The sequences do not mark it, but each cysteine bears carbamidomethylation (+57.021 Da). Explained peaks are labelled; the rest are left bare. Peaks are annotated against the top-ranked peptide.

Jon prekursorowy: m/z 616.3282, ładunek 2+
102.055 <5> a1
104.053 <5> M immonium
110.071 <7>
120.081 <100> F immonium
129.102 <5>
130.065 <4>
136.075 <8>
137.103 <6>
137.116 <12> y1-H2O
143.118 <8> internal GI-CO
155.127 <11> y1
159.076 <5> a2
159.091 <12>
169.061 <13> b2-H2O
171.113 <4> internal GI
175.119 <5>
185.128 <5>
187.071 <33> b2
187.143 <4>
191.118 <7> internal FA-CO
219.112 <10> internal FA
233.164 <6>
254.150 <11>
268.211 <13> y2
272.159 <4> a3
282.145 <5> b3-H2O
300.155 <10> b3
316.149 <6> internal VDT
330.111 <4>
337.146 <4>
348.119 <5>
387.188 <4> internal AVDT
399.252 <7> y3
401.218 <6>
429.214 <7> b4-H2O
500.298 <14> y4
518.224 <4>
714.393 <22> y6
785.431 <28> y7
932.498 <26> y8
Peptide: EGIFAVDTMLK(+8.01) 99%
Modified residues: a heavy SILAC label on K11
Calculated monoisotopic mass: 1230.6410 Da
Mass error: +0.7 ppm
Explained intensity: 79%
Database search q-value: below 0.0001
Protein: E3 ubiquitin-protein ligase TRIP12 (TRIP12, Q14669)
Residues: 741-751
Taxon: Homo sapiens
Measured neutral mass: 1230.642 Da

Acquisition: The biological material was derived from Homo sapiens. Experimental condition: strain: HEK293T; material: nuclear extract pull-down; extract: mononucleosome pull-down, in-gel digest; bait: H2AK119ub1 mononucleosome and unmodified H2A mononucleosome mixed. Proteolysis was carried out with trypsin. Instrument: Q Exactive (fragmentation by HCD).